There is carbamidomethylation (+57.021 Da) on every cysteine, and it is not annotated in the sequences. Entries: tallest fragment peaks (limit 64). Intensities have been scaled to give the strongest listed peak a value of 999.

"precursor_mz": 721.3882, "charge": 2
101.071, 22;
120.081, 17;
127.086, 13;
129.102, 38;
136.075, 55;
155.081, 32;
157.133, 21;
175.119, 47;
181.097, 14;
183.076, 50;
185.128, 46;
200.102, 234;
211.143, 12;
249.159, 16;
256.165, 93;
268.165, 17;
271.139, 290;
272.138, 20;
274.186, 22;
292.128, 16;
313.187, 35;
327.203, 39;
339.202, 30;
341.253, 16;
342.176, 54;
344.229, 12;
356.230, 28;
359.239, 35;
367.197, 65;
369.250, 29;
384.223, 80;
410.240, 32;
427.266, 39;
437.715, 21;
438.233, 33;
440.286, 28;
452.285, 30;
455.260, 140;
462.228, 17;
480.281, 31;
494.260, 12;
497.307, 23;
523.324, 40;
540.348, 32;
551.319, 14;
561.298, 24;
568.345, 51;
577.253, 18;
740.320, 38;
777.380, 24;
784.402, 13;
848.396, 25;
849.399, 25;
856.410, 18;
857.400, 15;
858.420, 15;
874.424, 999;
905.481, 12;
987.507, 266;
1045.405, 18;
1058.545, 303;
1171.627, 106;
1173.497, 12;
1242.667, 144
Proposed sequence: AQALALPSESDIAR (99%)
PTMs: none
Calculated monoisotopic mass: 1440.7573 Da
Matched intensity: 80%
Measured neutral mass: 1440.762 Da
Order not shown by the fragments: A1-Q2, P7-E9, S10-D11, I12-A13
Labelled peaks: [(175.119, "y1+"), (359.239, "y3+"), (561.298, "y5+"), (874.424, "y8+"), (437.715, "y8++"), (987.507, "y9+"), (494.260, "y9++"), (1058.545, "y10+"), (1171.627, "y11+"), (1242.667, "y12+"), (200.102, "b2+"), (271.139, "b3+"), (384.223, "b4+"), (455.260, "b5+"), (568.345, "b6+"), (856.410, "y8-H2O+"), (857.400, "y8-NH3+"), (183.076, "b2-NH3+"), (367.197, "b4-NH3+"), (438.233, "b5-NH3+"), (551.319, "b6-NH3+"), (356.230, "a4+"), (427.266, "a5+"), (540.348, "a6+"), (157.133, "internal AL-CO"), (185.128, "internal AL"), (211.143, "internal LP"), (256.165, "internal ALA"), (313.187, "internal QAL"), (369.250, "internal ALAL"), (101.071, "immonium Q")]

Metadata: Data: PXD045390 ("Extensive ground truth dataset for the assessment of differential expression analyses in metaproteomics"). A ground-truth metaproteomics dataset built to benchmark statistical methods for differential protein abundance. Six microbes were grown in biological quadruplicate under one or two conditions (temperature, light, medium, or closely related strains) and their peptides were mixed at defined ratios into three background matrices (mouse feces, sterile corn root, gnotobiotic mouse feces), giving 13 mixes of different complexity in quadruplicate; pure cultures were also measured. enzyme=trypsin. Note that the data were acquired on Orbitrap Exploris 480 with HCD fragmentation.